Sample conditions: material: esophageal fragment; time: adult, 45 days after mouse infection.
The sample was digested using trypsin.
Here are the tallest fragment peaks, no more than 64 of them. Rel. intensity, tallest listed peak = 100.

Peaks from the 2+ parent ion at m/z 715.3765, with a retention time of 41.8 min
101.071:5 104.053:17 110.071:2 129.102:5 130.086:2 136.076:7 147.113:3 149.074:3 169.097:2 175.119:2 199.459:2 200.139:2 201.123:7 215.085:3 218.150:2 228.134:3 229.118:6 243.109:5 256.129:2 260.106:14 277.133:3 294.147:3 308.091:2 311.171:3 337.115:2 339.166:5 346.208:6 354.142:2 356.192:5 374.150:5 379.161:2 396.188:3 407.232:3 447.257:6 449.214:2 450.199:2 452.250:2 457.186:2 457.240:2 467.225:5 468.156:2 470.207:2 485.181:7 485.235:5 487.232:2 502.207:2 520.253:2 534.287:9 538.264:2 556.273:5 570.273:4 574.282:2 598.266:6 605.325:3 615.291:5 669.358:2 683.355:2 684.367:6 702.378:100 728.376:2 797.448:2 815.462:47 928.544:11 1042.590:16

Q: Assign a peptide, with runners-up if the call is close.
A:
1. GAMQNIIPASTGAAK 99%

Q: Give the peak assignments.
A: 101.071 a2, 104.053 M immonium, 129.102 y1-H2O, 130.086 y1-NH3, 147.113 y1, 169.097 PA internal, 200.139 y2-H2O, 201.123 y2-NH3, 218.150 y2, 228.134 NI internal, 243.109 QN internal, 256.129 PAS internal, 260.106 b3, 346.208 y4, 356.192 QNI internal, 374.150 MQN internal, 447.257 y5, 485.181 b5-NH3, 485.235 PASTGA internal, 487.232 MQNI internal, 502.207 b5, 534.287 y6, 598.266 b6-NH3, 605.325 y7, 615.291 b6, 684.367 y8-H2O, 702.378 y8, 728.376 b7, 797.448 y9-H2O, 815.462 y9, 928.544 y10, 1042.590 y11

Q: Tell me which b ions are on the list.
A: b3, b5, b6 and b7.

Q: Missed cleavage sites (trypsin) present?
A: Missed sites: 0.